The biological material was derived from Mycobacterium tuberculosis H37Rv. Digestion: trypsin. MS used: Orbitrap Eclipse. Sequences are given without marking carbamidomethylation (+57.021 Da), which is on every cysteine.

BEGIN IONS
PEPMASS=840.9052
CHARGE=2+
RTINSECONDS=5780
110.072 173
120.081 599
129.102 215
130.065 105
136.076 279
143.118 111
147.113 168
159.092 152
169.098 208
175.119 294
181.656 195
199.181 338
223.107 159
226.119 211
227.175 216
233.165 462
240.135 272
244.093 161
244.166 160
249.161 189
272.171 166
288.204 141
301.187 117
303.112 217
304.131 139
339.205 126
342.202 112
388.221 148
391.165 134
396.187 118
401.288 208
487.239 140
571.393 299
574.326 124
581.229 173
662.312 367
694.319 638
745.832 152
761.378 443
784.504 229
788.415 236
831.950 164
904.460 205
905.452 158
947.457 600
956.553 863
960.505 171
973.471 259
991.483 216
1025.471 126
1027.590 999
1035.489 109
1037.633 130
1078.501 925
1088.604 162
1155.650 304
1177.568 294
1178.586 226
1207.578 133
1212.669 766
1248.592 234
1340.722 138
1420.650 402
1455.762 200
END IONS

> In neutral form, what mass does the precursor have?
1679.796 Da, calculated as (m/z − 1.00728) × 2.

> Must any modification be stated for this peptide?
The answer is no.

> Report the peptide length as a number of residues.
15 residues.

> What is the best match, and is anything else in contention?
FIGDAVMWVSSSPER
Probability correct: 99%
Lower-ranked matches: n/a

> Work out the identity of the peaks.
120.081 → F immonium
159.092 → W immonium
175.119 → y1
233.165 → a2
244.093 → internal-GDA
662.312 → y6
761.378 → y7
947.457 → y8
1078.501 → y9
1177.568 → y10
1248.592 → y11
1420.650 → y13
Looks chimeric with: LLDQGQAGDNVGLLLR, charge 2, m/z 841.47; its peaks: b2 227.175, y2 288.204, b3 342.202, y3 401.288, y5 571.393, y7 784.504, y9 956.553, y10 1027.590, y11 1155.650, y12 1212.669, y13 1340.722, y14 1455.762